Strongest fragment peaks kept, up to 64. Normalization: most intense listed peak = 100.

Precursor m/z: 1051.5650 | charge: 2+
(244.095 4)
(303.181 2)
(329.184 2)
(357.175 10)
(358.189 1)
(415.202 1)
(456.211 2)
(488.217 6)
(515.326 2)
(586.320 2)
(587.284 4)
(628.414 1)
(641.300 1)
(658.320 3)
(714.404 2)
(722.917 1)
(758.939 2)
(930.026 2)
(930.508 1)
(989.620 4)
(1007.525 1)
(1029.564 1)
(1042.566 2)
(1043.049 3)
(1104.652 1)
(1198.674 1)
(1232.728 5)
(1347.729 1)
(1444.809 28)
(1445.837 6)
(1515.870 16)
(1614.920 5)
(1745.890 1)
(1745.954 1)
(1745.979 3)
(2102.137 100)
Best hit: NEIMVAPDKDFTLIVIQR
Match probability: 99%
Formula: C94H156N24O28S | Theoretical neutral mass: 2101.1242 Da | Precursor mass error: -4.1 ppm | Cleavages seen: 12 of 17 | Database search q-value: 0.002 | Protein match: Dynein light chain roadblock (Tb09.211.4920, Q38D18) | Position in protein: 77-94 | Protein's organism: Trypanosoma brucei | Order not fixed by the main ion series: N1-E2, F11-L13, V15-I16, Q17-R18
Fragment ions: 244.095 b2, 303.181 y2, 329.184 a3, 357.175 b3, 456.211 int. PDKD, 488.217 b4, 515.326 y4, 587.284 b5, 628.414 y5, 641.300 b6-NH3, 658.320 b6, 714.404 y12-NH3^2, 722.917 y12^2, 930.026 y16^2, 989.620 y8, 1042.566 precursor-H2O^2, 1043.049 precursor-NH3^2, 1104.652 y9, 1232.728 y10, 1347.729 y11, 1444.809 y12, 1515.870 y13, 1614.920 y14, 1745.954 y15, 2102.137 precursor

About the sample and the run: Sample origin: Trypanosoma brucei. Recorded for this sample: genotype: PIH1D1 RNAi knockdown. The digesting enzyme was trypsin. MS instrument: TripleTOF 5600.